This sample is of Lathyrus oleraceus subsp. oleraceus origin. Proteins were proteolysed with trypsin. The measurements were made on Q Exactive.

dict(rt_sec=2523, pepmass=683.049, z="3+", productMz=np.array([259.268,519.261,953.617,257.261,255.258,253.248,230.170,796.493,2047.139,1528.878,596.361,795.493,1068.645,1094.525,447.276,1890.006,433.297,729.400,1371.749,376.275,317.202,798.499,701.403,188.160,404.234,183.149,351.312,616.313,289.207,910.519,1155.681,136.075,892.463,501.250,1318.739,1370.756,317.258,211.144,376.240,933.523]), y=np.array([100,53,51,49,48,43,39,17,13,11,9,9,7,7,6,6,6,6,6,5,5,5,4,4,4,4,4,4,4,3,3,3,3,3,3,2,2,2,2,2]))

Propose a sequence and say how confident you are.
(+229.16)-SSDPIYSN(+0.98)K(+229.16)YGK(+229.16)
How sure: confident

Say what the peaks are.
imm Y 136.075, intact tag 230.170, a1+ 289.207, b1+ 317.202, a2+ 376.240, y1+ 376.275, b2+ 404.234, y2+ 433.297, b3-H2O+ 501.250, b3+ 519.261, y3+ 596.361, b4+ 616.313, a5+ 701.403, b5+ 729.400, b6+ 892.463, PIYSN(+0.98)K(+229.16) internal 933.523, y4+ 953.617, y5+ 1068.645, b8+ 1094.525, y6+ 1155.681, y7+ 1318.739, y9+ 1528.878, p+ 2047.139

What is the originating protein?
Cupin type-1 domain-containing protein (KIW84_050650, A0A9D5AEW2, Pisum sativum), residues 258 to 269; the same sequence is also encoded elsewhere (other genes: 3).

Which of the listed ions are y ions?
y1, y2, y3, y4, y5, y6, y7 and y9.

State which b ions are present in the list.
b1, b2, b3, b4, b5, b6 and b8.

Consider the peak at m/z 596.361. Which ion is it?
m/z: 596.361 | Ion: y3+ | Description: the last 3 residues (YGK), charge 1+